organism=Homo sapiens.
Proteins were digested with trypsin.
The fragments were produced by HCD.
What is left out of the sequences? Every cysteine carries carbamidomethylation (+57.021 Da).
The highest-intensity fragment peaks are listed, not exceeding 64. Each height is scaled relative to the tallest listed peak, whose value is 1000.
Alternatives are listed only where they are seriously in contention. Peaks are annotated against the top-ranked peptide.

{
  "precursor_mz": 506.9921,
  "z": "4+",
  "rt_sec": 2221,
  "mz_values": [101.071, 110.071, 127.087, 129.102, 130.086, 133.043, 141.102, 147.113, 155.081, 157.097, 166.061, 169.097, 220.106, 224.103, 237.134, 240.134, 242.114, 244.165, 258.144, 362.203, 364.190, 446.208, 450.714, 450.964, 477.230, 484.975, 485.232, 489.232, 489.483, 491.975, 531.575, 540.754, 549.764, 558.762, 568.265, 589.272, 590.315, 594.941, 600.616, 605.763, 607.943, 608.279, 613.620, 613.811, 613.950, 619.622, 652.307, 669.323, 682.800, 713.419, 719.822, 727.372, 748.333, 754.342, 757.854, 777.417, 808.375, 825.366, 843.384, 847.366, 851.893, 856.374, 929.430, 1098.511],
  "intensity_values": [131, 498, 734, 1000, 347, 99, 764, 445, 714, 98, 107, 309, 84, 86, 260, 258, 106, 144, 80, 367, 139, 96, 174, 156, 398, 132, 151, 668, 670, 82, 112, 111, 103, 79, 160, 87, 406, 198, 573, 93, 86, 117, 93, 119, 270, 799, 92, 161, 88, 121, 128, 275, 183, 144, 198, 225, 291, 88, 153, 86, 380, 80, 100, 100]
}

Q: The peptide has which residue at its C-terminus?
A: Lysine, written K.

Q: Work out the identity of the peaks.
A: y1-H2O+ at 129.102, y16+++ at 619.622, a2+ at 141.102, PG-CO internal at 127.087, PG internal at 155.081, y17++++ 13C at 489.483, y17++++ at 489.232, y15+++ at 600.616, Imm-H at 110.071, y1+ at 147.113, y5+ at 590.315, y4+ at 477.230, y14++ at 851.893, y3+ at 362.203, y1-NH3+ at 130.086, b2+ at 169.097, y13++ at 808.375, y6+ at 727.372, y12++ at 757.854, y15++++ at 450.714, y11-NH3++ at 669.323, y14+++ at 568.265, y15++++ 13C at 450.964, y14-NH3++ at 843.384, y6++ at 364.190, Imm-Q at 101.071, y10++ at 613.811, y9-H2O++ at 540.754, GPS internal at 242.114, y9++ at 549.764, y9+ at 1098.511, Imm-C(cam) at 133.043, GPS-H2O internal at 224.103, y2-NH3+ at 258.144

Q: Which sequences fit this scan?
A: {"APGPSTCQKENQHLDSQK": "99%"}